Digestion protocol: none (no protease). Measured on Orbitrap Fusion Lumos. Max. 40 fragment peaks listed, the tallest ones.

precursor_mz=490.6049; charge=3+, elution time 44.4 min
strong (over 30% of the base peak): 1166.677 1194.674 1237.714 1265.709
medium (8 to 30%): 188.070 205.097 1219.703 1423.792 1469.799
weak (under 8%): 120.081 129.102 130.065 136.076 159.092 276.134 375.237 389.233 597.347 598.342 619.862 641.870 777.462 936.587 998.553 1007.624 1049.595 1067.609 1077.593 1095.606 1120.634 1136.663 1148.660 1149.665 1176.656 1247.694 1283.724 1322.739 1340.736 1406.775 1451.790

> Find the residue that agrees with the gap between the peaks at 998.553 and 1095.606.
Gap of 97.053 observed, consistent with residue mass 97.053 for proline (P).

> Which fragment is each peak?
[(205.097, "y1+"), (276.134, "y2+"), (998.553, "b7+"), (1095.606, "b8+"), (1194.674, "b9+"), (1265.709, "b10+"), (1322.739, "y10-H2O+"), (1077.593, "b8-H2O+"), (1176.656, "b9-H2O+"), (1247.694, "b10-H2O+"), (1067.609, "a8+"), (1166.677, "a9+"), (1237.714, "a10+"), (1469.799, "precursor+"), (159.092, "imm. W")]

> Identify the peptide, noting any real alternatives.
1. EELRRKWPVAW (prob. 0.99)